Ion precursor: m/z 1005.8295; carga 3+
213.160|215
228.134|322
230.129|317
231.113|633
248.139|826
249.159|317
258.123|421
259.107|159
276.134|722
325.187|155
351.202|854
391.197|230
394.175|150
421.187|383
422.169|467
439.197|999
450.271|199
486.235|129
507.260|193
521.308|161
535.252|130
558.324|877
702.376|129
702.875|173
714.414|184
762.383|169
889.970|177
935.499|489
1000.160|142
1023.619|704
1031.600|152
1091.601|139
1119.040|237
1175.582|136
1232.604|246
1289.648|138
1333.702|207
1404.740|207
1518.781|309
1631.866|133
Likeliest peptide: QFYINLNDNDFLNANQRPPGYAVFGK
Probability correct: 99%
Calculated mass: 3014.4675 Da
Explained intensity: 68%
Cleavages seen: 15 of 25
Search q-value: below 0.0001
Species: Aliivibrio salmonicida
Assignments:
213.160|215 [none]
228.134|322 [int IN]
230.129|317 [none]
231.113|633 [none]
248.139|826 [a2]
249.159|317 [none]
258.123|421 [b2-H2O]
259.107|159 [b2-NH3]
276.134|722 [b2]
325.187|155 [none]
351.202|854 [y3]
391.197|230 [int YIN]
394.175|150 [none]
421.187|383 [b3-H2O]
422.169|467 [b3-NH3]
439.197|999 [b3]
450.271|199 [y4]
486.235|129 [int PPGYA]
507.260|193 [none]
521.308|161 [y5]
535.252|130 [b4-NH3]
558.324|877 [none]
702.376|129 [none]
702.875|173 [y13^2+]
714.414|184 [none]
762.383|169 [b6-NH3]
889.970|177 [y16^2+]
935.499|489 [y9]
1000.160|142 [precursor-NH3^3+]
1023.619|704 [none]
1031.600|152 [none]
1091.601|139 [y10]
1119.040|237 [y20^2+]
1175.582|136 [y21^2+]
1232.604|246 [y22^2+]
1289.648|138 [none]
1333.702|207 [y12]
1404.740|207 [y13]
1518.781|309 [y14]
1631.866|133 [y15]
Likely interfering peptide: VIIAGAGGAAHLPGM[Oxidation]AAAFTSIPVLGVPVQSK, charge 3, m/z 1006.23; its peaks: b2 213.160, y5 558.324, y7 714.414, y10 1023.619, b12 1031.600

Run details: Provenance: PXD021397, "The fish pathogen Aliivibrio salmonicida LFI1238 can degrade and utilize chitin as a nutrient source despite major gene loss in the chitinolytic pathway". The sample material stems from Aliivibrio salmonicida LFI1238. Enzyme: trypsin. Peptides were fragmented with HCD and the spectra were recorded on Q Exactive.